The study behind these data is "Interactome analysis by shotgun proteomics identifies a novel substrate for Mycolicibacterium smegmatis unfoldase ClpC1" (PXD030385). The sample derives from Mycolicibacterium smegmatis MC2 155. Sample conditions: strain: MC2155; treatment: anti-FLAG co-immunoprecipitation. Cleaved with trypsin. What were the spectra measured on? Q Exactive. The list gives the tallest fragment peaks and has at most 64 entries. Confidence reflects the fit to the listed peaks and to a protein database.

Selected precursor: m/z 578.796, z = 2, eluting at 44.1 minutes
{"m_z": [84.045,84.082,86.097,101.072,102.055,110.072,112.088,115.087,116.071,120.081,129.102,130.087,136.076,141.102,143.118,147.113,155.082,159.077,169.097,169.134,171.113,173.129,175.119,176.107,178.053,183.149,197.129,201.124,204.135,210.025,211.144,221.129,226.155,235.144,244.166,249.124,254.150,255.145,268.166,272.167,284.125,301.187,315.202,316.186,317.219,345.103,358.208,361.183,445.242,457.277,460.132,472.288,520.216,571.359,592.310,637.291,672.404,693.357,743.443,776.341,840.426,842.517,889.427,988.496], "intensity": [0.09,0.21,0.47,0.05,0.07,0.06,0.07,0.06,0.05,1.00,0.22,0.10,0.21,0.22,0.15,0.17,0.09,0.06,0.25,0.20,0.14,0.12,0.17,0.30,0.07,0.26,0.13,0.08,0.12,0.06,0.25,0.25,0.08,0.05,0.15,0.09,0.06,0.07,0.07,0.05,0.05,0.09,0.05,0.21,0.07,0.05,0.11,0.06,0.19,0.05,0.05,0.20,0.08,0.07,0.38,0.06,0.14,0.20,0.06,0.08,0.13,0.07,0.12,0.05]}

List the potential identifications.
APVIDNDDLGK, 0.99

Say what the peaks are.
84.082,imm. K-NH3
86.097,imm. L/I
129.102,y1-H2O
130.087,y1-NH3
141.102,a2
147.113,y1
169.097,b2
204.135,y2
268.166,b3
317.219,y3
345.103,DND internal
460.132,DNDD internal
592.310,b6-H2O
776.341,y7
889.427,y8
988.496,y9

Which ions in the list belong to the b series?
b2 and b3.

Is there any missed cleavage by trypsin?
No missed sites.

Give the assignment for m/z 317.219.
The identity of the m/z 317.219 peak is y3: the last 3 residues (LGK), charge 1+.